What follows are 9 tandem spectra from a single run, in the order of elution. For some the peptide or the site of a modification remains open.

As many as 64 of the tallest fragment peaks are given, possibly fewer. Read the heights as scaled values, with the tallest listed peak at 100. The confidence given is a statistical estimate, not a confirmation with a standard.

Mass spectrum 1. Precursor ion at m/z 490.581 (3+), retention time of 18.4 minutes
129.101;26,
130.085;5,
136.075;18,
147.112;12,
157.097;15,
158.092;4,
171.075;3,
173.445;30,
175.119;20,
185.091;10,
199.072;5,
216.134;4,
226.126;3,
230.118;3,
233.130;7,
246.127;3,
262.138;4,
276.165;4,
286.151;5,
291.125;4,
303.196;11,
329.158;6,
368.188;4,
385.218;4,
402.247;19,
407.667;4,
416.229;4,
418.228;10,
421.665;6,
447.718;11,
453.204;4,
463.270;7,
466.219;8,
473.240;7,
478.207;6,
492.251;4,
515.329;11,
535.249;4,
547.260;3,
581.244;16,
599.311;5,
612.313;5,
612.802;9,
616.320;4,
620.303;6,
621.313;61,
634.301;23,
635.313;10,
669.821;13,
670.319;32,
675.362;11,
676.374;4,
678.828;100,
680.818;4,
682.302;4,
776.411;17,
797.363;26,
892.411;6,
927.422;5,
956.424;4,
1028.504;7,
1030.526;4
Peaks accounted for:
129.101 y1-H2O
130.085 y1-NH3
136.075 immonium Y
147.112 y1
216.134 internal-KS
418.228 y6++
473.240 y3
612.313 y9-H2O++
612.802 y9-NH3++
620.303 y4
621.313 y9++
635.313 b5
669.821 y10-H2O++
670.319 y10-NH3++
678.828 y10++
Peptide call: IDYDKKSFYYK
Chance of being right: 70%
Alternatives: something else, 30%

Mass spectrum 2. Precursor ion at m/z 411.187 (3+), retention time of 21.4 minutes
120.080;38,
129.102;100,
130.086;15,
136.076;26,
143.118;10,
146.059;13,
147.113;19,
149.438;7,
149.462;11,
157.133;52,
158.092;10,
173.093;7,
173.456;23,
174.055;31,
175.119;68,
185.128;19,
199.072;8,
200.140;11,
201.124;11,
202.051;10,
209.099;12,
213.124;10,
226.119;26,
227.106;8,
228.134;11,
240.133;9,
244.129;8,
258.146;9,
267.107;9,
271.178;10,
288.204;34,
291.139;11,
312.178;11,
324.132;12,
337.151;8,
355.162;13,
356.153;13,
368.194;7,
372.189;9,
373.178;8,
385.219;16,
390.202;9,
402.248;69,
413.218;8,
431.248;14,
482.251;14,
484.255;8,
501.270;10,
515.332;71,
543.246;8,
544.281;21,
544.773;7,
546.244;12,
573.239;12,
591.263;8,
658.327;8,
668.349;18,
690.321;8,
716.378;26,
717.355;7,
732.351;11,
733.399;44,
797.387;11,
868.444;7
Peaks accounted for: -
Peptide call: unassigned

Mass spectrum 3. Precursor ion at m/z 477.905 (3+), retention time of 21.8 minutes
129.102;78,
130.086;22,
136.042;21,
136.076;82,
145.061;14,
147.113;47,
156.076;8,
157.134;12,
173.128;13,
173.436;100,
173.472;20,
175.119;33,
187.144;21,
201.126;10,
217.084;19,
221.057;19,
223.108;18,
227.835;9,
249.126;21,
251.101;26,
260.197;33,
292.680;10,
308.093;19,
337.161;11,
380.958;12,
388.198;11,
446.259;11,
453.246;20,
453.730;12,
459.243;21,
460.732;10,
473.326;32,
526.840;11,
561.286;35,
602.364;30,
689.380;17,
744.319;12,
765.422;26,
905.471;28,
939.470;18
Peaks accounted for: -
Peptide call: unknown

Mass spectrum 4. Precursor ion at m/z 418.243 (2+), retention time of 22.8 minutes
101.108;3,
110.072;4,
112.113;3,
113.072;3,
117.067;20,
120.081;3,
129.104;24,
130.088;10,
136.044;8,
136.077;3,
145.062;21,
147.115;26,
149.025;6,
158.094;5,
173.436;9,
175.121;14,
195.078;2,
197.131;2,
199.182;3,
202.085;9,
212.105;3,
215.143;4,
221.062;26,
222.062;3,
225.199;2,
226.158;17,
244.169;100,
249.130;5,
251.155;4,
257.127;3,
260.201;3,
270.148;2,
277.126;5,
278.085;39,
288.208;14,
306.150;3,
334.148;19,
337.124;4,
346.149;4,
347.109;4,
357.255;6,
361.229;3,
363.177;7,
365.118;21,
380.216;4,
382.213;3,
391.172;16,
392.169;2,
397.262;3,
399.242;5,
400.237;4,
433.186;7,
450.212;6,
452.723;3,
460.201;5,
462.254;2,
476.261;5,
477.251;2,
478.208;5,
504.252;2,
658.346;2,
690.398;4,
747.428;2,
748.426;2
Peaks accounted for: -
Peptide call: no reliable match

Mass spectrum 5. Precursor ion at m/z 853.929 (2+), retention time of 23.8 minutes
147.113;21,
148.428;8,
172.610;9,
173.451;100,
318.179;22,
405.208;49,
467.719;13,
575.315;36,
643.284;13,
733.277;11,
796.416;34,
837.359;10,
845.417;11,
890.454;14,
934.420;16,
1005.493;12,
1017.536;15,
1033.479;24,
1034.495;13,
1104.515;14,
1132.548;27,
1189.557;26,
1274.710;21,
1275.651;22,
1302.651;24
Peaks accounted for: -
Peptide call: none found

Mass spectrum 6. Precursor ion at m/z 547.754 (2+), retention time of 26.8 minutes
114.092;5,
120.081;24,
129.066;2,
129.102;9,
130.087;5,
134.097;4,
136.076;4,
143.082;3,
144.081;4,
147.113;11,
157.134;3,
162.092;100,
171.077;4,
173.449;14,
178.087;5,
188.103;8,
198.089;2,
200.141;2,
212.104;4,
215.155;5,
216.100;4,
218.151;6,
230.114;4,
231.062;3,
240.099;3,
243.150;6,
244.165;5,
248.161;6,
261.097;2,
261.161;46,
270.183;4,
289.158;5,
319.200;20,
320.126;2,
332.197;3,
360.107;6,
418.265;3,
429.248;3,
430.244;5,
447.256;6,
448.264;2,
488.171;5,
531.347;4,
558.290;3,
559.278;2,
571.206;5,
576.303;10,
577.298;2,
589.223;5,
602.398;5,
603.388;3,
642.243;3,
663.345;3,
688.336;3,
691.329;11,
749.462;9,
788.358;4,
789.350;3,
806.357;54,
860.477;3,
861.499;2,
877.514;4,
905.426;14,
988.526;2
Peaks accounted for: -
Peptide call: none found

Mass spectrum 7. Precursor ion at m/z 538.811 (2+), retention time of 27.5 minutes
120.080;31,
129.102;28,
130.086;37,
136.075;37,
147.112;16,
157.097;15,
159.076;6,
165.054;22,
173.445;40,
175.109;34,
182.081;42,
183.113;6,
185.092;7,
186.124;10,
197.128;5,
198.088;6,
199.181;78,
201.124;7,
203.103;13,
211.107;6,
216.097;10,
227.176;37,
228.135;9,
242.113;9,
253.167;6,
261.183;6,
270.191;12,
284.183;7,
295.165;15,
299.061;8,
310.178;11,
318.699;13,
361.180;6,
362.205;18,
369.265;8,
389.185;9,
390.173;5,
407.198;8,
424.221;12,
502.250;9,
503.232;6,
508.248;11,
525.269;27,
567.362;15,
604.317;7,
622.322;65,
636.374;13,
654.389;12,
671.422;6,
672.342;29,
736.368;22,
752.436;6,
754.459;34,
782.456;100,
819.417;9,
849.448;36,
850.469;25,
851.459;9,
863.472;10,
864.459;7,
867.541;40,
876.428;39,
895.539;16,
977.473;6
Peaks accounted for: -
Peptide call: no confident match

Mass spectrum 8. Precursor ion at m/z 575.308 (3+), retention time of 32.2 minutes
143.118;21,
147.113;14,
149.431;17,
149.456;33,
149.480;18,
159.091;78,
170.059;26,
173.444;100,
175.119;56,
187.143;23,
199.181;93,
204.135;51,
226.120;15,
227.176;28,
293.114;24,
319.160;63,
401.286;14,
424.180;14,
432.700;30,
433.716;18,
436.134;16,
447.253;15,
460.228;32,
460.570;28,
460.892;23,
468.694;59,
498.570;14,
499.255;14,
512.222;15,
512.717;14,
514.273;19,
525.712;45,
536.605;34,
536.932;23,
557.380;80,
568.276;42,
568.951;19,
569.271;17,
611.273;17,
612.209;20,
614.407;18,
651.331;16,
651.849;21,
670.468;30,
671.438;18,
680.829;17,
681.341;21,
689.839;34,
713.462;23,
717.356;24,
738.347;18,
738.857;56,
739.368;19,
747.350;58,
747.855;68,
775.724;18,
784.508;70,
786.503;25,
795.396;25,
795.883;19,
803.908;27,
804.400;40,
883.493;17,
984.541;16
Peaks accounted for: -
Peptide call: none found

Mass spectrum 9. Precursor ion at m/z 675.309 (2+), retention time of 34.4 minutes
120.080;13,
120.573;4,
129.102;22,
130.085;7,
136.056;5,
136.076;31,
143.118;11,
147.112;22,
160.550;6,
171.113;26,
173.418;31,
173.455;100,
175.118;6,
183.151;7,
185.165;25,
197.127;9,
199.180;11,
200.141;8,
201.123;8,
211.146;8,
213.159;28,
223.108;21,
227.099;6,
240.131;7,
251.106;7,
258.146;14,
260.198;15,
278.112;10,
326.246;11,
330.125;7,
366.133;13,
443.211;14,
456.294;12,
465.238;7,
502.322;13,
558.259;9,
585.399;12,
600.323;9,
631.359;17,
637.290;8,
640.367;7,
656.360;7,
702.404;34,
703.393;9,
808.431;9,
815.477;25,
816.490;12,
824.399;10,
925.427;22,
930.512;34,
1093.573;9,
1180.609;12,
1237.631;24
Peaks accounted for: -
Peptide call: not identified

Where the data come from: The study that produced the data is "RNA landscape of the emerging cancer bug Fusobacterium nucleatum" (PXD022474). The sample analysed here came from Fusobacterium nucleatum subsp. nucleatum ATCC 23726. Experimental condition: strain: ATCC 23726. The proteins were cleaved with trypsin. Data were collected with HCD fragmentation on Orbitrap Fusion.